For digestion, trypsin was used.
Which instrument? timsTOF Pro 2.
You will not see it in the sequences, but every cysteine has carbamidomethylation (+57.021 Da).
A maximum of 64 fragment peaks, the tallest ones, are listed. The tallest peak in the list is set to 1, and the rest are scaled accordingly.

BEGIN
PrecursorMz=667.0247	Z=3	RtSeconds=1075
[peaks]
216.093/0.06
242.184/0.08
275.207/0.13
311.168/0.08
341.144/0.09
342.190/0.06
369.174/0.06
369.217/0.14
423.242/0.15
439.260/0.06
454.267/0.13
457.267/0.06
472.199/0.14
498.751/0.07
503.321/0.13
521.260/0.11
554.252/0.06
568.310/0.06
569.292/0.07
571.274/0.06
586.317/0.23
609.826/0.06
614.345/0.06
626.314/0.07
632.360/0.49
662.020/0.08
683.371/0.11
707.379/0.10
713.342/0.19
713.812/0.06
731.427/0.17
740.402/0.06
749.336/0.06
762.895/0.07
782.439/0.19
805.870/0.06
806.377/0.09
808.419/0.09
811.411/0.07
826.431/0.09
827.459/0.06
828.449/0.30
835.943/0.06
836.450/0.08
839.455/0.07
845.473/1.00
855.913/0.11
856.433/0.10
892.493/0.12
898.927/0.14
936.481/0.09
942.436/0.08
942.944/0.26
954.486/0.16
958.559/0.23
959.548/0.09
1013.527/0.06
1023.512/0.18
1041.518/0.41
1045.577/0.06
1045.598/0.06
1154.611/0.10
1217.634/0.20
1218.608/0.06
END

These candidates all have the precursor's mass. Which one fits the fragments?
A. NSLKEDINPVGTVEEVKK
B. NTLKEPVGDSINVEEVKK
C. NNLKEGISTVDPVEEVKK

The answer is NTLKEPVGDSINVEEVKK, option B. In terms of matched b and y ions, the counts are 4 for A, 21 for B and 4 for C.

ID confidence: 0.99
Ions assigned:
y2+ 275.207
y4+ 503.321
y5+ 632.360
y6+ 731.427
y7+ 845.473
y7++ 423.242
y8+ 958.559
y9+ 1045.598
y11+ 1217.634
y13++ 707.379
y15++ 835.943
y16++ 892.493
b5+ 586.317
b6+ 683.371
b6++ 342.190
b7+ 782.439
b8+ 839.455
b9+ 954.486
b10+ 1041.518
b10++ 521.260
b11+ 1154.611
y5-H2O+ 614.345
y7-H2O+ 827.459
y7-NH3+ 828.449
y14-H2O++ 762.895
b3-H2O+ 311.168
b4-H2O+ 439.260
b5-H2O+ 568.310
b5-NH3+ 569.292
b9-H2O+ 936.481
b10-H2O+ 1023.512
b12-NH3++ 626.314
a10+ 1013.527
int. LK 242.184
int. PVGD 369.174
int. KEPV 454.267
int. NVEE 472.199
y15++ M+1 836.450